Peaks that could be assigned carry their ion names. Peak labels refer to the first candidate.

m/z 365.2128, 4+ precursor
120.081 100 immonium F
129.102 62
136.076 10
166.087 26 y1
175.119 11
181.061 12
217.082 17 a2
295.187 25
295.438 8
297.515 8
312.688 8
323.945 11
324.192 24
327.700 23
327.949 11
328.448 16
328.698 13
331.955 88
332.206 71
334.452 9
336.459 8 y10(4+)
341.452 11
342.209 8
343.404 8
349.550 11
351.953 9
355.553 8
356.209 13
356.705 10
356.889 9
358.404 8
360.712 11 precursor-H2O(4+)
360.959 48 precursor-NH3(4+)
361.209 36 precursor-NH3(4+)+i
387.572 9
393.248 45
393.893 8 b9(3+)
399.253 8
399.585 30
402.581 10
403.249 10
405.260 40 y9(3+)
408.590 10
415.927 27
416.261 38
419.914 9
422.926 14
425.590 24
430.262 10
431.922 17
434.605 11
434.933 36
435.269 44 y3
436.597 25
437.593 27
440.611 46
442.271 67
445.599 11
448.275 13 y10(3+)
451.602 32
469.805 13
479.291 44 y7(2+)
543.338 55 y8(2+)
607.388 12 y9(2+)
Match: DEKKKRTHRIF (99%)
Mods: none
Elemental formula: C64H108N22O17
Theoretical neutral mass: 1456.8263 Da
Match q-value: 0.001
Source protein: AT-rich interactive domain-containing protein 4A isoform X2 (LOC113504862, A0A7E5WQX1)
Residues: 909-919
Precursor neutral mass: 1456.822 Da
Order taken from the database: K5-H8

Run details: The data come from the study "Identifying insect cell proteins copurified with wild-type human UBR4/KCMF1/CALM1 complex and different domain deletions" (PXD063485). Sampled organism(s): Trichoplusia ni. Experimental condition: strain: High Five cells; material: purified recombinant human UBR4/KCMF1/CALM1 complex with copurified insect proteins; extract: HisTrap affinity and size-exclusion purification. The sample was digested using Asp-N. Tandem mass spectra were obtained on Orbitrap Exploris 480 by means of HCD fragmentation.